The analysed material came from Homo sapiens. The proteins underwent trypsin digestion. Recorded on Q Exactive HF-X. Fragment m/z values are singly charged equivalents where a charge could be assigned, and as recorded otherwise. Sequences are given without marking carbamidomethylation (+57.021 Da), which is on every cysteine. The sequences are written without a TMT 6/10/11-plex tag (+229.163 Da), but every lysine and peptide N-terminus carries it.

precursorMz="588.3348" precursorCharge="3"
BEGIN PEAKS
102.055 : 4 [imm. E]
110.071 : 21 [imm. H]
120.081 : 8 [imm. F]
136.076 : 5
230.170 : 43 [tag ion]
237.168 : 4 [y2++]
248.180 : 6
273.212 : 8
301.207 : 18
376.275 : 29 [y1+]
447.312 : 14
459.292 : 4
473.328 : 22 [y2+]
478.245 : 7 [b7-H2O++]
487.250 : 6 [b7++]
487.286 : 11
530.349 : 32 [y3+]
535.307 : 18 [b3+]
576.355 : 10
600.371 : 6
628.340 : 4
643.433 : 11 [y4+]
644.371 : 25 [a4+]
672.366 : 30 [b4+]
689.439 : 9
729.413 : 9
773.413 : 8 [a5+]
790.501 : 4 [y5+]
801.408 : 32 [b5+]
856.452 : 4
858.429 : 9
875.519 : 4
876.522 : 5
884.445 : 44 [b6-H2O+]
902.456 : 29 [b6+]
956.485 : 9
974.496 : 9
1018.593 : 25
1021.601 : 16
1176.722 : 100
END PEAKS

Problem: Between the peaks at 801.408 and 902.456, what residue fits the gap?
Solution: With a residue mass of 101.048, threonine (T) matches the gap of 101.048.

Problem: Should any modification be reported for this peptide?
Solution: No modifications to list.

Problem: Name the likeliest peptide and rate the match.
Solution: FGTHETAFLGPK [firm, 99%]

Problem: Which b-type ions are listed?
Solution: b3, b4, b5, b6 and b7.

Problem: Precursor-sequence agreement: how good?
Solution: With a calculated m/z of 588.3346, the error comes to +0.4 ppm.

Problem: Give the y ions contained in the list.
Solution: y1, y2, y3, y4 and y5.